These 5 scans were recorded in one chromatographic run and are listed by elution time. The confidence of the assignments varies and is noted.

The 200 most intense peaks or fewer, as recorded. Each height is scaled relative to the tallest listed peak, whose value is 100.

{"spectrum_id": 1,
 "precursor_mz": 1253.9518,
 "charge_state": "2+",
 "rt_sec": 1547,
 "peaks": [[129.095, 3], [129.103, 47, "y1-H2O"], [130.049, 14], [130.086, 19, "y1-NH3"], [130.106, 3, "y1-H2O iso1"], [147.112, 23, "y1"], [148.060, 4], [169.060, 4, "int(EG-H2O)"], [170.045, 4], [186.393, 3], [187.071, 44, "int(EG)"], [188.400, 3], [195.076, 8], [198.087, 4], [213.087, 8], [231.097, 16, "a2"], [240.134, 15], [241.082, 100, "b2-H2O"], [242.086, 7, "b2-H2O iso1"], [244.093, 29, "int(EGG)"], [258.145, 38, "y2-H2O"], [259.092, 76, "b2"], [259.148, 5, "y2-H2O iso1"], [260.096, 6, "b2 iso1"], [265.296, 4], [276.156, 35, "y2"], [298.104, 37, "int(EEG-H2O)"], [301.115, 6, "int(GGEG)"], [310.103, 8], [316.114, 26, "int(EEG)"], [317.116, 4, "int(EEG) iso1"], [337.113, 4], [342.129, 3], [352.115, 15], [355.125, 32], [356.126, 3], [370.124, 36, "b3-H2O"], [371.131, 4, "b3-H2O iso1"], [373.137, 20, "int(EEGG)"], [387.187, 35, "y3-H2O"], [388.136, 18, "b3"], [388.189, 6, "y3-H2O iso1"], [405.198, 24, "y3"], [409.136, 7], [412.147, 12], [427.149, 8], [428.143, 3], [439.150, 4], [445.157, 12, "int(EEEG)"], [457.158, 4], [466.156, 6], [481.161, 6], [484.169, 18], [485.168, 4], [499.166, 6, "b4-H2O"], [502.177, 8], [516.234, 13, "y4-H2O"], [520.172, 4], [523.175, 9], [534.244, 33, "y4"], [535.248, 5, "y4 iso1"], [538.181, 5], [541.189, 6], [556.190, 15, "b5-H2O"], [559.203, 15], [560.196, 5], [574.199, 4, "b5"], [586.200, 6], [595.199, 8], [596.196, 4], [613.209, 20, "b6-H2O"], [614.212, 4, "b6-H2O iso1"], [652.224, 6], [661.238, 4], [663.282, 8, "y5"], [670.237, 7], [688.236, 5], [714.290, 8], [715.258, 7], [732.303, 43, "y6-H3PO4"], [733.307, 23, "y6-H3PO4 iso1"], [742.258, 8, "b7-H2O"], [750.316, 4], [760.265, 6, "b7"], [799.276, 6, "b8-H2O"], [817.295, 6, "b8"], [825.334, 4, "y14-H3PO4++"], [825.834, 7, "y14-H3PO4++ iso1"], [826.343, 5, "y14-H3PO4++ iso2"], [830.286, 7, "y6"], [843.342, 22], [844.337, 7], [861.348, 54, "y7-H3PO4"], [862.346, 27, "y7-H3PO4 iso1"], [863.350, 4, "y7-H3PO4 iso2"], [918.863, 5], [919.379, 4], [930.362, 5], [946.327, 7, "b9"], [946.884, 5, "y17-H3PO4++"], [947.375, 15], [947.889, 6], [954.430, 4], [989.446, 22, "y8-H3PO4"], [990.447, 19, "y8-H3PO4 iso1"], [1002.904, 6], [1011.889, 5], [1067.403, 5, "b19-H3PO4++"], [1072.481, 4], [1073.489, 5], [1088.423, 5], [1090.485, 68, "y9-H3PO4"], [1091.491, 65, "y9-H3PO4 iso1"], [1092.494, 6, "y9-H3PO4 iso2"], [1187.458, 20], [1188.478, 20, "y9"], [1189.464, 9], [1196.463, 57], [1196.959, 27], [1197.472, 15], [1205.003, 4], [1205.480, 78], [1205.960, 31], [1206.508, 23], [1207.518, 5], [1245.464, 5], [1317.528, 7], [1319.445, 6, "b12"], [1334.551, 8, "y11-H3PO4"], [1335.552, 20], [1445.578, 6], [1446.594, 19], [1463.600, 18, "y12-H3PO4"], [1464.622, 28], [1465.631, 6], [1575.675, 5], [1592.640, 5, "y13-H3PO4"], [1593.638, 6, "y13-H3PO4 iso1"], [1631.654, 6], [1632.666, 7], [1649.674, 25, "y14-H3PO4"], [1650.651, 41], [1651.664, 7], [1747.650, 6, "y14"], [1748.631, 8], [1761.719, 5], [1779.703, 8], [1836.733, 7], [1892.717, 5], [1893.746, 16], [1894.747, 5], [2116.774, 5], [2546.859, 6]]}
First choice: EEEEGGEGEEEDTKES[+79.9663]EEEEK (99%)

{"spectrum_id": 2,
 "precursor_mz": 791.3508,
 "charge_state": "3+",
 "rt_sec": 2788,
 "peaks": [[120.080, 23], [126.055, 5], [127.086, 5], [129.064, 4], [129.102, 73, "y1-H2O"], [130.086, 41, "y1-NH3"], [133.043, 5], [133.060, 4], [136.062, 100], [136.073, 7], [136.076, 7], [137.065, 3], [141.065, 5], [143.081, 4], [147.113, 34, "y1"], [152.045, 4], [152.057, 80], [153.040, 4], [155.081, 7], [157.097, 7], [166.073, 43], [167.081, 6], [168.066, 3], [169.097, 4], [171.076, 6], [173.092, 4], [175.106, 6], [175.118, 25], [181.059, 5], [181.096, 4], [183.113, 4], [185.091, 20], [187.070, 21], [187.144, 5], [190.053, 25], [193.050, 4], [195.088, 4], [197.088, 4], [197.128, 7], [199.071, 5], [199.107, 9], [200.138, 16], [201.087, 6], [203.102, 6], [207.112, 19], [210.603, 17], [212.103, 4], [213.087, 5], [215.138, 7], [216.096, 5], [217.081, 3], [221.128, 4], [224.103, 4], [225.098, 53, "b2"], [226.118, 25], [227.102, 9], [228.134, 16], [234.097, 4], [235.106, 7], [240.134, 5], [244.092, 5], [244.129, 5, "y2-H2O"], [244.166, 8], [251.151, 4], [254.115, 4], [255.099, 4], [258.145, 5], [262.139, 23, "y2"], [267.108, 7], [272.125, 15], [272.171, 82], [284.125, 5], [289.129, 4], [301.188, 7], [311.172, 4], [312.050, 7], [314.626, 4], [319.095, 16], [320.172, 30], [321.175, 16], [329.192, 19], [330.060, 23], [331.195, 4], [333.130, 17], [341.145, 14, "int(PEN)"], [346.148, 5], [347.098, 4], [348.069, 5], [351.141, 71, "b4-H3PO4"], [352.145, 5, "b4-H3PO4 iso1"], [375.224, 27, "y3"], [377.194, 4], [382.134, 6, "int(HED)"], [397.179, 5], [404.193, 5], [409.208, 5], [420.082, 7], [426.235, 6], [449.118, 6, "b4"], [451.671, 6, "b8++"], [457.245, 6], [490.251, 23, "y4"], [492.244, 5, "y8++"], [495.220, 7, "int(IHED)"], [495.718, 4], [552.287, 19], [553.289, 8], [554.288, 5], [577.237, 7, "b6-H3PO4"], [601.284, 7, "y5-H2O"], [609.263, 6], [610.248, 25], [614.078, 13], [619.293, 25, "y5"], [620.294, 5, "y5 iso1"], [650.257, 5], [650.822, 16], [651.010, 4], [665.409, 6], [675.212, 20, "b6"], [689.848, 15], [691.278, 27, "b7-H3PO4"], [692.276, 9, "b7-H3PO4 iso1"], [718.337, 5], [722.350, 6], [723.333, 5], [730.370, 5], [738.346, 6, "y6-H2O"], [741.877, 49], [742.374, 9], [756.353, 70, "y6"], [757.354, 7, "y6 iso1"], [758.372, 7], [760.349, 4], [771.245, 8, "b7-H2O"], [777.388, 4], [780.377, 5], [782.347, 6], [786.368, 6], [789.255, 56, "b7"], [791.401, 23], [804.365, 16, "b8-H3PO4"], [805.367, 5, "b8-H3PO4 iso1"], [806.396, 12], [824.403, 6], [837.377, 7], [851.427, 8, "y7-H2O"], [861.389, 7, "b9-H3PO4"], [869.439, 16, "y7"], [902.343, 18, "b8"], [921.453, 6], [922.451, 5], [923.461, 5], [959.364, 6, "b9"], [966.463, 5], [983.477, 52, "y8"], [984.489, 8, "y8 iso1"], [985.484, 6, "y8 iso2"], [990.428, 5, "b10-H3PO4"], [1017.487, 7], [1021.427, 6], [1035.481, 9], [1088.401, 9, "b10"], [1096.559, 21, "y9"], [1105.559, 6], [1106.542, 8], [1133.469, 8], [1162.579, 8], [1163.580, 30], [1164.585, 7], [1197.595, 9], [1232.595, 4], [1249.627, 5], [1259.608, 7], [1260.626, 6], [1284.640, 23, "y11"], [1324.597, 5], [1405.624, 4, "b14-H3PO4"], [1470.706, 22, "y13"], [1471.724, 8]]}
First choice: HSGS[+79.9663]PENLGESTLNIHEDLDK (98%)

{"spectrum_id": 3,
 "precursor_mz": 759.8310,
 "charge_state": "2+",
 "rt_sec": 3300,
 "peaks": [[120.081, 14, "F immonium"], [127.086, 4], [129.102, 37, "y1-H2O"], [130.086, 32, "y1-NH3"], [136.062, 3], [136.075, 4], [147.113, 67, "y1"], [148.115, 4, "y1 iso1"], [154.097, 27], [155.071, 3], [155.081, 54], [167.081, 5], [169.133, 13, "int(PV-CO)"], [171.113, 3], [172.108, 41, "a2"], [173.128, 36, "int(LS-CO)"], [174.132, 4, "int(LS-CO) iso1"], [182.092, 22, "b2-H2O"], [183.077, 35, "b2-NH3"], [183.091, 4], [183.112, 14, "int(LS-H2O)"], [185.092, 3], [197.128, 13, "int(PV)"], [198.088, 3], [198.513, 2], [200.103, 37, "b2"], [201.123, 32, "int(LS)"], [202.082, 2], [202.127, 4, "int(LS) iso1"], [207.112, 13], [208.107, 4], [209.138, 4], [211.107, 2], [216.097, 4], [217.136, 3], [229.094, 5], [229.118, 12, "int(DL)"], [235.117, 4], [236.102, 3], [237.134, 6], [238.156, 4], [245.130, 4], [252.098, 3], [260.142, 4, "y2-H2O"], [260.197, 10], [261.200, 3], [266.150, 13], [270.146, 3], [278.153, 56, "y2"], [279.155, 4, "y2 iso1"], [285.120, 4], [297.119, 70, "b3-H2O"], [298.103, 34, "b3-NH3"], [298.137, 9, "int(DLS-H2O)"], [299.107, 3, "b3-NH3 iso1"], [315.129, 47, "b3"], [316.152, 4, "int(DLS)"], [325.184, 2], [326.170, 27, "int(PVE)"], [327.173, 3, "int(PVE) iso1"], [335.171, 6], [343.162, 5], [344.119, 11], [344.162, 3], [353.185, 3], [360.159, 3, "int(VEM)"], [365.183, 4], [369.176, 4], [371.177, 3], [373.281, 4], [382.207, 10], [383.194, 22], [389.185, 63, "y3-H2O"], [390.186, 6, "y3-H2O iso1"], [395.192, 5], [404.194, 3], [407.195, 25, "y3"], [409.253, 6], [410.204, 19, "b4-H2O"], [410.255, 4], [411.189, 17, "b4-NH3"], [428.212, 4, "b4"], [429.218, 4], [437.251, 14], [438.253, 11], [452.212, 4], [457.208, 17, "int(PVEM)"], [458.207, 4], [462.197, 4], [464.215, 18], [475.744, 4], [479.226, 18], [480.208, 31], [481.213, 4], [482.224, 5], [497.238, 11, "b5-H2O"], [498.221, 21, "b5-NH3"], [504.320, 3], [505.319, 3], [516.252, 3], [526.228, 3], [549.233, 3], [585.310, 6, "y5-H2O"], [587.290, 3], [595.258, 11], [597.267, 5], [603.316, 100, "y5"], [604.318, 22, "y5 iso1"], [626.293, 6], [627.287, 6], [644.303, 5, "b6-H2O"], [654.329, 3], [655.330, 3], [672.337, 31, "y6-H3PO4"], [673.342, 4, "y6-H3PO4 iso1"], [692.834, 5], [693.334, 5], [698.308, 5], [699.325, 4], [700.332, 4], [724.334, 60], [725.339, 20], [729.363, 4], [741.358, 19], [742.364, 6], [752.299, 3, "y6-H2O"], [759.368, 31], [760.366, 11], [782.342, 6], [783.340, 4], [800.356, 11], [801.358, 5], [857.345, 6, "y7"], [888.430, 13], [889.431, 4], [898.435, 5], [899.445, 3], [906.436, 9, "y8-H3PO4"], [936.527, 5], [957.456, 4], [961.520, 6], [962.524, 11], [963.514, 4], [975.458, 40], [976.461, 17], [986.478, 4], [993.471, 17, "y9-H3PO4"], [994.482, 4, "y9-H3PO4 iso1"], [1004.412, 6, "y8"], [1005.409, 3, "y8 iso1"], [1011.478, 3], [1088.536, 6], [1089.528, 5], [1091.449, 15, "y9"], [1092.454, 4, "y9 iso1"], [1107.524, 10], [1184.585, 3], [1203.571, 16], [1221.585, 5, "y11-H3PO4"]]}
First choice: QADLSFSS[+79.9663]PVEMK (95%); QADLSFS[+79.9663]SPVEMK (5%)
Localization is not certain.

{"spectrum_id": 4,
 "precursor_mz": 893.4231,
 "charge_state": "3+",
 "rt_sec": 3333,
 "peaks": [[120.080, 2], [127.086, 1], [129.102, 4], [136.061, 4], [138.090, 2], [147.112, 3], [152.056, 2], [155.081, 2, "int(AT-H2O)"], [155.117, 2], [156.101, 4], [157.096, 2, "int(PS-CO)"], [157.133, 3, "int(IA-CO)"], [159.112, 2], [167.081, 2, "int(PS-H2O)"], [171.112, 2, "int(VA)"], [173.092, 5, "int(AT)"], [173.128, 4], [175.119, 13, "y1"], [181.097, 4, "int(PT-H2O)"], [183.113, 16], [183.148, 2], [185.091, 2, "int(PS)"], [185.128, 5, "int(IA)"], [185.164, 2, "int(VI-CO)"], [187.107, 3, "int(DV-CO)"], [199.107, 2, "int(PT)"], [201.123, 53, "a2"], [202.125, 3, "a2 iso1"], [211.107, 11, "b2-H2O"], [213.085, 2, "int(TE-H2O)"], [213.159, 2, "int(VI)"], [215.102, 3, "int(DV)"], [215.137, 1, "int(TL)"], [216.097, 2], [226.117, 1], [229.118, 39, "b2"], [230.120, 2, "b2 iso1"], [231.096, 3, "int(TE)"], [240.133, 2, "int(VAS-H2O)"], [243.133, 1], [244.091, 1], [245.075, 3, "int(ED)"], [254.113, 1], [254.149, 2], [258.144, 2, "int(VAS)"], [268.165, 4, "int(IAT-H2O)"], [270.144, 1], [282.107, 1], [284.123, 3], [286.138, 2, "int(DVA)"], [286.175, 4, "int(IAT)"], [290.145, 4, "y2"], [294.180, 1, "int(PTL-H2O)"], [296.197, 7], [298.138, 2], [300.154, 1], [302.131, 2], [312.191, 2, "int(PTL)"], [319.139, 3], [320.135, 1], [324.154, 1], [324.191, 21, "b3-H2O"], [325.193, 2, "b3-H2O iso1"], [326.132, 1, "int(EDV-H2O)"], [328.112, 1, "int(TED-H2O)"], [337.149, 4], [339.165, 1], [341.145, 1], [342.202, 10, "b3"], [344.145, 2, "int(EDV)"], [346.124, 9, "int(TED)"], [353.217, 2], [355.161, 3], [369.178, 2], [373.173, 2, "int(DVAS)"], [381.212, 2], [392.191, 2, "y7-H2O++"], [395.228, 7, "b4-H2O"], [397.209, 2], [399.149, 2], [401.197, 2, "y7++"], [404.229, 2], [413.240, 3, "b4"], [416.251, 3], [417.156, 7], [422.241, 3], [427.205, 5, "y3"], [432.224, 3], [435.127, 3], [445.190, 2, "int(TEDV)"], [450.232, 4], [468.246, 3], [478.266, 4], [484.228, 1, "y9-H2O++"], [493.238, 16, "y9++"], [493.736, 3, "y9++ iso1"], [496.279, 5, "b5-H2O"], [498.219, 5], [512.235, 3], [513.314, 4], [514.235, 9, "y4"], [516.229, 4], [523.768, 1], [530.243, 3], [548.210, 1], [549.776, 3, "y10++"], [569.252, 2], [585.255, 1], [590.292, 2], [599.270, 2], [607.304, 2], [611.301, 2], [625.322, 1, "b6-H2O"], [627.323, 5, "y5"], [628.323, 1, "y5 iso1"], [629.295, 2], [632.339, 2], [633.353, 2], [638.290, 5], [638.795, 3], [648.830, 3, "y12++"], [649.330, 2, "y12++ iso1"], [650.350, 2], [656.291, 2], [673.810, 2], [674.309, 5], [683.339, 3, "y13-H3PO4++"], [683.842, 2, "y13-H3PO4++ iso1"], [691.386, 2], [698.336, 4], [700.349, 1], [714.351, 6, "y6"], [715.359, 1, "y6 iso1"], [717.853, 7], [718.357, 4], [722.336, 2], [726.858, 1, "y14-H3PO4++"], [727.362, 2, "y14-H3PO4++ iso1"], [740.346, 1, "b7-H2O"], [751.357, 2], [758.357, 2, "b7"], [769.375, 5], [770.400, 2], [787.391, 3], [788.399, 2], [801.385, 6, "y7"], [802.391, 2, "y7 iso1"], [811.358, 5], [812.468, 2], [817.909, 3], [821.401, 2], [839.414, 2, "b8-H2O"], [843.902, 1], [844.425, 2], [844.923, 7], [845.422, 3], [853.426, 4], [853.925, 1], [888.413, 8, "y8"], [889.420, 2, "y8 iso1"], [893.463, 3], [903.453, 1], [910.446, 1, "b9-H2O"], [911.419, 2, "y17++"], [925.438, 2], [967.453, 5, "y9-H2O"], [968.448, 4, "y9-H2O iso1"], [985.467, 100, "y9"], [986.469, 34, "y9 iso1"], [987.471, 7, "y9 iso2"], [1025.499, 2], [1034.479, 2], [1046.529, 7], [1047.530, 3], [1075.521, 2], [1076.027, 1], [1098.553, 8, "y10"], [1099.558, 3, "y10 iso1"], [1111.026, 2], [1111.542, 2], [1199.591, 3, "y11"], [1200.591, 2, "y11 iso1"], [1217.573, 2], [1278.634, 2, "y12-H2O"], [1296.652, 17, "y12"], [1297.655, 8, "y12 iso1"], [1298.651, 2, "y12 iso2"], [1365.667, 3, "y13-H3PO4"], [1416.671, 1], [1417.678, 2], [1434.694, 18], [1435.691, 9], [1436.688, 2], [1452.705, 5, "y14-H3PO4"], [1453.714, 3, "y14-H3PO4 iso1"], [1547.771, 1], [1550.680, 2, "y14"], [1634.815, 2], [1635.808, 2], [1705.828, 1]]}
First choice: EVIATEDVASLSS[+79.9663]PTLPSSSLSHDR (98%)

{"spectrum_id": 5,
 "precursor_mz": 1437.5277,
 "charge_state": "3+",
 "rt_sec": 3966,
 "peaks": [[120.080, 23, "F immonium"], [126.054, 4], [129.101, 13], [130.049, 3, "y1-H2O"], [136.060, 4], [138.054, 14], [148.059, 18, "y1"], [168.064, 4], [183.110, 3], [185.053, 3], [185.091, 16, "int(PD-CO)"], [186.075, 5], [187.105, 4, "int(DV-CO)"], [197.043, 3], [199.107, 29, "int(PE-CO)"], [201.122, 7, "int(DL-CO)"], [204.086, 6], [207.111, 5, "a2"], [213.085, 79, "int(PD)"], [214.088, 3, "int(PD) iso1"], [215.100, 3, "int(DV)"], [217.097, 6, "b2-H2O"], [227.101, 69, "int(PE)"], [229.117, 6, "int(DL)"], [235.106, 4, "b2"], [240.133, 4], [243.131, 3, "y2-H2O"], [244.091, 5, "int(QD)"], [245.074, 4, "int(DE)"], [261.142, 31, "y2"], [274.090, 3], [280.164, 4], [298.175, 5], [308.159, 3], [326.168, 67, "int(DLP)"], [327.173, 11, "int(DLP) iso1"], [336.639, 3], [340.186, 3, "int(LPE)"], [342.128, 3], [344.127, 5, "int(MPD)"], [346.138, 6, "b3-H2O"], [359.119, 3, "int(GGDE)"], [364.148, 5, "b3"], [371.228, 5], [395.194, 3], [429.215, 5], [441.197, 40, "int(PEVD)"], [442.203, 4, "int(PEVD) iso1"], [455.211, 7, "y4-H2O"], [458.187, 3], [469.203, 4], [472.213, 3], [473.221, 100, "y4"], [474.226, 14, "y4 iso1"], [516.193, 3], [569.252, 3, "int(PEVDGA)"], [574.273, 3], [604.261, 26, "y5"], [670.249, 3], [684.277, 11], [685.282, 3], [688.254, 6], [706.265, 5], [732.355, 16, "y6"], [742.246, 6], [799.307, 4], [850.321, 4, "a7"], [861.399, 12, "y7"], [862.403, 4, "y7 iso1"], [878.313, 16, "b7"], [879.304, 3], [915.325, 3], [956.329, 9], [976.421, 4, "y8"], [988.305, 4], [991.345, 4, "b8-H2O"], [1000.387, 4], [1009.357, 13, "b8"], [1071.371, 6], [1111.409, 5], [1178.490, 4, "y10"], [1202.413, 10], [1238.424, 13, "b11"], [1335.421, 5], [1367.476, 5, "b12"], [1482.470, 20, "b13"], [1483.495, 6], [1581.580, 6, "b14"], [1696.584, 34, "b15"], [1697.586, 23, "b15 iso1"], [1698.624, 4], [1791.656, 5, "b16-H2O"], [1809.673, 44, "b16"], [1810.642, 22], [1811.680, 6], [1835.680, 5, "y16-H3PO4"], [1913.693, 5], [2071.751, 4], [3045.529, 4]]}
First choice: FSEMMDHMGGDEDVDLPEVDGADDDS[+79.9663]QDSDDEKMPDLE (75%); FSEMMDHMGGDEDVDLPEVDGADDDSQDS[+79.9663]DDEKMPDLE (25%)
Localization is not certain.

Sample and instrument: Organism of origin: Mus musculus. Lysis in 8 M urea/HEPES with phosphatase inhibitors, reduction with DTT, alkylation with iodoacetamide, immobilized trypsin digestion, AssayMAP Bravo desalting and TiO2 phosphopeptide enrichment; LC-MS/MS on a Q Exactive. Recorded for this sample: extract: phosphopeptides (titanium dioxide enrichment). The digestion used trypsin. MS used: Q Exactive.